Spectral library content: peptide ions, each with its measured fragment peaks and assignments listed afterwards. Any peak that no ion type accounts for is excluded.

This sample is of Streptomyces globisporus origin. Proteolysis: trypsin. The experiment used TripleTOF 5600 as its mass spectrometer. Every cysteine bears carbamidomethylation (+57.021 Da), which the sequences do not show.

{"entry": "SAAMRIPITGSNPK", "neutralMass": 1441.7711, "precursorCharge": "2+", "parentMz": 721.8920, "mzs": [70.065, 84.080, 159.075, 244.168, 517.249, 602.340, 630.339, 812.482, 813.452, 840.477, 941.520, 1085.572, 1171.628, 1199.613], "intensities": [157, 141, 209, 917, 239, 200, 164, 195, 230, 176, 147, 143, 464, 999], "label": ["immonium P", "immonium K-NH3", "b2", "y2", "b5", "a6", "b6", "a8", "y8", "b8", "b9", "b11", "a12", "b12"]}
How sure: 99%